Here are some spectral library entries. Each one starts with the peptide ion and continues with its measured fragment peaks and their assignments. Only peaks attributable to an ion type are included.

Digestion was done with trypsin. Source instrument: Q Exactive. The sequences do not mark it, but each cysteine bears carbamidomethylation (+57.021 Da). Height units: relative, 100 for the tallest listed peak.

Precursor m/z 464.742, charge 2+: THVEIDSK
101.108 / 3 "imm. K" | 110.072 / 35 "imm. H" | 129.103 / 56 "y1-H2O" | 130.087 / 20 "y1-NH3" | 147.113 / 28 "y1" | 201.124 / 6 "int(VE-CO)"
209.140 / 14 "int(HV-CO)" | 211.120 / 8 "a2" | 216.134 / 16 "y2-H2O" | 221.104 / 9 "b2-H2O" | 229.118 / 18 "int(VE)" | 234.145 / 66 "y2"
237.135 / 11 "int(HV)" | 239.115 / 100 "b2" | 320.174 / 3 "b3-H2O" | 331.161 / 3 "y3-H2O" | 338.183 / 25 "b3" | 349.172 / 16 "y3"
462.261 / 9 "y4" | 467.225 / 11 "b4" | 573.286 / 4 "y5-H2O" | 591.299 / 6 "y5" | 690.369 / 23 "y6"
Est. probability: 99%